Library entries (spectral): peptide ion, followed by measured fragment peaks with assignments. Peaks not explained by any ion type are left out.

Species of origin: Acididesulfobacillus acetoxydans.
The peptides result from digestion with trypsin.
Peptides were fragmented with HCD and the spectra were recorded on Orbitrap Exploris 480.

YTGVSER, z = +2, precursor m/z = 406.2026
(136.076,999) <Imm-Y>
(175.120,72) <y1>
(217.084,13) <internal SE>
(237.125,270) <a2>
(247.109,31) <b2-H2O>
(265.119,95) <b2>
(304.130,24) <b3-H2O>
(374.170,35) <y3-NH3>
(391.195,141) <y3>
(397.197,13) <precursor-H2O(2+)>
(490.267,64) <y4>
(530.257,15) <y5-NH3>
(547.288,900) <y5>
(630.326,40) <y6-H2O>
(648.335,438) <y6>
Confidence: 99%

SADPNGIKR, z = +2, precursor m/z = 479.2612
(131.082,446) <a2>
(159.077,495) <b2>
(175.120,228) <y1>
(212.106,46) <internal PN>
(274.105,230) <b3>
(294.188,45) <y5(2+)>
(303.215,59) <y2>
(334.200,187) <y6-NH3(2+)>
(342.713,999) <y6(2+)>
(400.228,252) <y7(2+)>
(470.748,81) <precursor-NH3(2+)>
(473.322,161) <y4>
(570.341,59) <y5-NH3>
(587.367,229) <y5>
(667.386,70) <y6-NH3>
(684.419,950) <y6>
(781.434,37) <y7-H2O>
(782.418,44) <y7-NH3>
(799.448,227) <y7>
Confidence: 99%

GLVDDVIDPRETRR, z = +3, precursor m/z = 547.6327
(102.055,57) <Imm-E>
(143.119,350) <a2>
(157.109,64) <y1-H2O>
(171.114,151) <b2>
(175.120,314) <y1>
(270.180,57) <b3>
(398.736,110) <y6-H2O(2+)>
(399.229,77) <y6-NH3(2+)>
(407.737,999) <y6(2+)>
(521.795,54) <y8(2+)>
(571.326,92) <y9(2+)>
(620.333,86) <y10-NH3(2+)>
(628.840,137) <y10(2+)>
(677.352,57) <y11-H2O(2+)>
(677.845,96) <y11-NH3(2+)>
(686.357,346) <y11(2+)>
(735.890,198) <y12(2+)>
Confidence: 99%